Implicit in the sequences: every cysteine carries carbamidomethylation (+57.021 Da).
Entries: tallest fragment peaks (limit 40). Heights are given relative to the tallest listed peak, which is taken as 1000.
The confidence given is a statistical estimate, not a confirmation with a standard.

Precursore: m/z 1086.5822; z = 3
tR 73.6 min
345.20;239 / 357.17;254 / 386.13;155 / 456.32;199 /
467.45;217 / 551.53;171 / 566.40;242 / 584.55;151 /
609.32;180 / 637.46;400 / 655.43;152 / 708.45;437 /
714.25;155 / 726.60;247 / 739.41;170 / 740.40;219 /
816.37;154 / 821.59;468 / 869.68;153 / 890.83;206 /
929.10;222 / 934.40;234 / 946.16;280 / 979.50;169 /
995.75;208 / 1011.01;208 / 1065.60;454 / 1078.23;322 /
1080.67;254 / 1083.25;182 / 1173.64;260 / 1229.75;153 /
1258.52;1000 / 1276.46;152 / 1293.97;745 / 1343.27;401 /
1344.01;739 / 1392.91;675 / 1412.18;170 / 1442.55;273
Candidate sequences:
* SGETVVVAGIQFLRPGQHVALAAQDAAPEPTK | very likely
Modified residues: none
Molecular formula: C144H233N41O45
Calculated monoisotopic mass: 3256.7204 Da
Error: +1.3 ppm
Intensity explained: 39%
Precursor neutral mass: 3256.725 Da
Stretches of unproven order: S1-E3, I10-E29, P30-K32
Identified fragments: 1258.52 = y(24)^2+ | 1293.97 = y(25)^2+ | 1392.91 = y(27)^2+ or b(28)^2+ | 1343.27 = y(26)^2+ | 1442.55 = y(28)^2+ | 357.17 = b(4)-H2O or y(7)^2+ | 345.20 = y(3) | 929.10 = y(27)^3+ or b(28)^3+ | 995.75 = y(29)^3+ | 456.32 = y(4)-H2O or b(5)-H2O | 979.50 = y(19)^2+ or b(19)-H2O^2+ | 1229.75 = y(23)^2+

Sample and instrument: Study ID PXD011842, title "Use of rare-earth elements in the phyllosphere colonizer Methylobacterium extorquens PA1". Organism(s): Methylorubrum extorquens PA1. Recorded for this sample: strain: PA1; material: bacterial cells. Protease: trypsin. MS instrument: Orbitrap Fusion | fragmentation: HCD. Fragments were measured at unit resolution, so match them within 0.5 m/z.